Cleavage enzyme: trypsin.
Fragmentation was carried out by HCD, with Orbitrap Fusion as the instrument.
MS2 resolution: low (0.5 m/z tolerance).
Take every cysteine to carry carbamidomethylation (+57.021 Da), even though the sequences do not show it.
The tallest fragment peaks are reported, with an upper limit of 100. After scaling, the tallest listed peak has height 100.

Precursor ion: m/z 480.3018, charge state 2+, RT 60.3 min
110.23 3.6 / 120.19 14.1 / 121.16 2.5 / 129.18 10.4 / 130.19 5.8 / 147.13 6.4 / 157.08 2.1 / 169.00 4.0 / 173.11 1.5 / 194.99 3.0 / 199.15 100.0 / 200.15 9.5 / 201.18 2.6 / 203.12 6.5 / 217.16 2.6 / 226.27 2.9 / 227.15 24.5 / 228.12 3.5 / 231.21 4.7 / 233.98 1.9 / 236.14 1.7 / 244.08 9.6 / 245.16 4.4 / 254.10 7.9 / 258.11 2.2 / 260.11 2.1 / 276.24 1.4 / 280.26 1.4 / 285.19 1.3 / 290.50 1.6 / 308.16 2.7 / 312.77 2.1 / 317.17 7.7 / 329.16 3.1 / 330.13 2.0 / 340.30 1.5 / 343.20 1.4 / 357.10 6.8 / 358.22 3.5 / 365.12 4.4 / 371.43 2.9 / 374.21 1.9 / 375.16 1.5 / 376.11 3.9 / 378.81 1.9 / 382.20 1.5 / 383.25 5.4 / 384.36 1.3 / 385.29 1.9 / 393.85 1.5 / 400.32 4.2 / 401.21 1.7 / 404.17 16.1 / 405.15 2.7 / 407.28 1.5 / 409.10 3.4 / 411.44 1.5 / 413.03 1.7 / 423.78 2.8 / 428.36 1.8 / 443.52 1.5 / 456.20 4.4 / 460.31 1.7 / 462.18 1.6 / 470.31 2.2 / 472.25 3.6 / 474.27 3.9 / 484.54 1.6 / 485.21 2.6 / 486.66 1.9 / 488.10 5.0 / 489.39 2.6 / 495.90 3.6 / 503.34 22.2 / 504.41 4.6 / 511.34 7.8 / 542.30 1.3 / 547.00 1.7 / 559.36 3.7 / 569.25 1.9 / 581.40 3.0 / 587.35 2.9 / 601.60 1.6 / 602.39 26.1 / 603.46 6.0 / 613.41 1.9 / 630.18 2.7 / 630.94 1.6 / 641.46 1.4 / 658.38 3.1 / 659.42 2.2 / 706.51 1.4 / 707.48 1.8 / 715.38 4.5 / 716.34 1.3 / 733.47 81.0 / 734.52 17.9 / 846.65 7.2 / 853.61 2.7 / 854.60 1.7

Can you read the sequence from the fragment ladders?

With a charge of 2+, the precursor at m/z 480.3018 amounts to 958.589 Da as a neutral molecule.

From the C-terminus, the y series, with water plus one proton (19.018) as its origin:
y1 147.13: +128.11 = K/Q
y2 260.11: +112.98 = L/I
y3 317.17: +57.06 = G
y4 404.17: +87.00 = S
y5 503.34: +99.17 = V
y6 602.39: +99.05 = V
y7 733.47: +131.08 = M
Last y -> MH+ (whole peptide): 226.13 = a gap that fits E + P, or L/I + L/I (order open)

Sequence with mass gaps: <gap 226.13>MVVSGL(K/Q). Each L may be isoleucine.

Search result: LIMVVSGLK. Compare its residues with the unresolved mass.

226.13: LI, 226.168 by calculation
Whole peptide: calculated 958.589 Da, measured 958.589.

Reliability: very strong
Interpreted peaks: [(129.18, "y1-18"), (147.13, "y1"), (199.15, "a2"), (227.15, "b2"), (260.11, "y2"), (317.17, "y3"), (404.17, "y4"), (405.15, "y4 isotope"), (503.34, "y5"), (504.41, "y5 isotope"), (602.39, "y6"), (603.46, "y6 isotope"), (715.38, "y7-18"), (716.34, "y7-18 isotope"), (733.47, "y7"), (734.52, "y7 isotope")]